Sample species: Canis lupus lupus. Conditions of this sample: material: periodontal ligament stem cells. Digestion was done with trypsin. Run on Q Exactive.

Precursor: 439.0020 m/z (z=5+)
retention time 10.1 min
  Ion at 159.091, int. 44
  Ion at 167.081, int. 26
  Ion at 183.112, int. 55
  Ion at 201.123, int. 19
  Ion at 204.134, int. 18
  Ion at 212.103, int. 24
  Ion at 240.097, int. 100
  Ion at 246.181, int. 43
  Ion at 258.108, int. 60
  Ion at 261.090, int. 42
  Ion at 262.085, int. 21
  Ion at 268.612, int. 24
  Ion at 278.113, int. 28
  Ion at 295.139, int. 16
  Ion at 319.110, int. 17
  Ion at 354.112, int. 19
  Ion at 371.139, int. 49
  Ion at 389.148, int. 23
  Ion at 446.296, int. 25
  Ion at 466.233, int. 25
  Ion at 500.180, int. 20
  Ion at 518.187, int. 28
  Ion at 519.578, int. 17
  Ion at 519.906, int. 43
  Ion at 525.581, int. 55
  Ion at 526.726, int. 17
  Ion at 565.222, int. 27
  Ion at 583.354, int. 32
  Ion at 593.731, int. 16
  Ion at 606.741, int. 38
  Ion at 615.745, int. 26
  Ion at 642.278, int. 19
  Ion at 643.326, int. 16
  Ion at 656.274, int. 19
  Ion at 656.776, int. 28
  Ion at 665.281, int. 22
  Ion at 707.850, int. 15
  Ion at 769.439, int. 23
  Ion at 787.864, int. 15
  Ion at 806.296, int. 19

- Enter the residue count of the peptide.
  The peptide is 17 residues long.

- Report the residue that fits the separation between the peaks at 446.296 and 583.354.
  The difference is 137.058, which corresponds to histidine (H), residue mass 137.059.

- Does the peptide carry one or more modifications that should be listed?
  Yep: carbamidomethylation on C6.

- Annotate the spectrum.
  y2: 246.181
y4: 446.296
y5: 583.354
y6: 769.439
y10++: 643.326
y11++: 707.850
y12++: 787.864
y12+++: 525.581
b2: 258.108
b3: 389.148
b4: 518.187
b2-H2O: 240.097
b3-H2O: 371.139
b4-H2O: 500.180
internal TV-H2O: 183.112
internal TV: 201.123
internal ME: 261.090
imm. W: 159.091

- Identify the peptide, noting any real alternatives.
  EQMEVC[+57.0215]ENHQHWHTVVK
Conf.: firm, 99%

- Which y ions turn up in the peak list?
  y2, y4, y5, y6, y10, y11 and y12.

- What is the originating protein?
  Amyloid beta precursor like protein 2 (APLP2, A0A8C0M5I6), residues 155 to 171.

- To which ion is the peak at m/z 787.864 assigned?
  m/z 787.864 is y12++: the last 12 residues (CENHQHWHTVVK), charge 2+.